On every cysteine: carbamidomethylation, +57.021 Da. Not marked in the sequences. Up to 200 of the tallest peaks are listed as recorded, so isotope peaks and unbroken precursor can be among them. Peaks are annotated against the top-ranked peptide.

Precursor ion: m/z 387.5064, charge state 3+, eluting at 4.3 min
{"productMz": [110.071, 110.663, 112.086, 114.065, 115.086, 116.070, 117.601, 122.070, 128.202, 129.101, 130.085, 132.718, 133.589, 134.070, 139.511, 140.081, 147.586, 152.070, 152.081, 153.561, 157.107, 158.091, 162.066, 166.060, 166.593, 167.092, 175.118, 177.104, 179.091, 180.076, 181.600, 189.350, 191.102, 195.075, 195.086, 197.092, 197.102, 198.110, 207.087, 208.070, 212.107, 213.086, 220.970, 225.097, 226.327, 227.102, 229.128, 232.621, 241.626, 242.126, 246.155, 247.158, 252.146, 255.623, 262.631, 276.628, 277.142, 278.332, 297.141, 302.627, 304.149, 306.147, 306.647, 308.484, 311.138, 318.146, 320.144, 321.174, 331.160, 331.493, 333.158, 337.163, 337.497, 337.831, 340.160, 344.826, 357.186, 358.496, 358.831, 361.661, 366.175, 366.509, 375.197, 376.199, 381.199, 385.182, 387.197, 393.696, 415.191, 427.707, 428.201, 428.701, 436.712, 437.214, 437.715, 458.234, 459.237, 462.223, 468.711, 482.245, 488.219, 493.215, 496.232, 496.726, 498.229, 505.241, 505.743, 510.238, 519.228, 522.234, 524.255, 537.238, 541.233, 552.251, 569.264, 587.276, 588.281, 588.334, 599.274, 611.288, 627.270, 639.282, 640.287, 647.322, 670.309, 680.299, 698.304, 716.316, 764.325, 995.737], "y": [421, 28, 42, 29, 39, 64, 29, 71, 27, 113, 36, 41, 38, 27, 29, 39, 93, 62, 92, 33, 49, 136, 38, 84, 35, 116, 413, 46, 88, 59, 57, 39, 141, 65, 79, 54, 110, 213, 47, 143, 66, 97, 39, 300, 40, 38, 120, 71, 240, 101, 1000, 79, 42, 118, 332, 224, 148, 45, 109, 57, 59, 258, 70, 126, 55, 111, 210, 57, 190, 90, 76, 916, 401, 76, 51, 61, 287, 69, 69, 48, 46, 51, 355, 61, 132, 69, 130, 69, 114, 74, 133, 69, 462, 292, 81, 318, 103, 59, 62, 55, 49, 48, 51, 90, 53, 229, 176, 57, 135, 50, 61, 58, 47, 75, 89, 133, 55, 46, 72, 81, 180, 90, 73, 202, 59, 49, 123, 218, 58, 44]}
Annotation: y1 +R 175.118, y2 +A 246.155, y3 +E 375.197, y4 +M[+15.9949] 522.234, y7++ +REE 468.711, y8++ +H 537.238, y8+++ 358.496, b2 +SH 225.097, b3 +R 381.199, b3++ 191.102, b4 +E 510.238, b4++ 255.623, b5 +E 639.282, b5++ 320.144, y1-H2O 157.107, y1-NH3 158.091, y2-NH3 229.128, y3-H2O 357.186, y4-CH4SO 458.234, y5-CH4SO 587.276, y6-CH4SO 716.316, y7-CH4SO++ 436.712, y8-CH4SO++ 505.241, b2-H2O 207.087, b4-NH3 493.215, b5-H2O++ 311.138, a2 197.102, a4 482.245, a5 611.288, precursor-CH4SO+++ 366.175, internal-REE 415.191, internal-HREE 552.251, immonium H 110.071, immonium R-NH3 112.086, y2 iso1 247.158, y8+++ iso1 358.831, precursor-CH4SO+++ iso1 366.509, y3 iso1 376.199, y7-CH4SO++ iso1 437.214, y7-CH4SO++ iso2 437.715, y4-CH4SO iso1 459.237, y8-CH4SO++ iso1 505.743, y5-CH4SO iso1 588.281, b5 iso1 640.287
Leading candidate: SHREEM[+15.9949]EAR
How sure: firm
Modifications: oxidation on M6
Elemental formula: C44H73N17O18S
Monoisotopic mass: 1159.5040 Da
Error: -5.7 ppm
Intensity explained: 46%
Bond coverage: 8 of 8
Precursor neutral mass: 1159.497 Da
Residues the ladder does not order: none

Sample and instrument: Taxonomy: Mus musculus. Conditions of this sample: material: neutrophils; treatment: fMLP; bait GST-Rac1-G15A; extract: GST-Rac1-G15A pull-down, high-pH reversed-phase fractions. The digesting enzyme was trypsin. MS/MS on Orbitrap Fusion Lumos, fragmentation by HCD.